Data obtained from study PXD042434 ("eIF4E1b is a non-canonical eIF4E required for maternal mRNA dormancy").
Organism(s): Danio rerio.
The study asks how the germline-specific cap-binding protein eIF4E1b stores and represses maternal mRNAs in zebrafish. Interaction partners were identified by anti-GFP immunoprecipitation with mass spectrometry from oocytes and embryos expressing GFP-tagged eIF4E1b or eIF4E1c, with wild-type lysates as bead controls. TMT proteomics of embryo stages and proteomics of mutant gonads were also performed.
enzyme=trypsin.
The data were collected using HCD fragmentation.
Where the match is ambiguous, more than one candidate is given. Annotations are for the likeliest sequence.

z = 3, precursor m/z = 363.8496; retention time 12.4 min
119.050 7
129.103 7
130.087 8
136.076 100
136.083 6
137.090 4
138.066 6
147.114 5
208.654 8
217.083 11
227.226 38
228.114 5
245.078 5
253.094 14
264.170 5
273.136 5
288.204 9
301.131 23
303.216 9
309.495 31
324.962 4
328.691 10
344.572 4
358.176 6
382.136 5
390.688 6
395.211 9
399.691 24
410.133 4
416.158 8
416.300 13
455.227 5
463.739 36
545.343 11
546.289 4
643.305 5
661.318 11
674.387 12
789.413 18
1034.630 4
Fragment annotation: {"y1-H2O+": 129.103, "y1-NH3+": 130.087, "imm(Y)": 136.076, "y1+": 147.114, "y3++": 208.654, "int. DE-CO": 217.083, "int. DE": 245.078, "int. HD": 253.094, "y4-H2O++": 264.170, "a2+": 273.136, "b2+": 301.131, "y2+": 303.216, "y7+++": 309.495, "y5-H2O++": 328.691, "precursor-NH3+++": 358.176, "int. HDE": 382.136, "y6++": 395.211, "b3+": 416.158, "y3+": 416.300, "y7-NH3++": 455.227, "y7++": 463.739, "y4+": 545.343, "y5+": 674.387, "y6+": 789.413}
Proposed peptide: YHDEELRK [99%]
Monoisotopic mass: 1088.5251 Da | Precursor error: +1.7 ppm | Bonds covered: 7 of 7 | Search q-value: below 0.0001 | From protein: Uncharacterized protein si:dkey-45d16.4 isoform X1 (si:dkey-45d16.4, A0AC58JUI4) | Species: Danio rerio | Observed mass: 1088.527 Da | Stretches of unproven order: none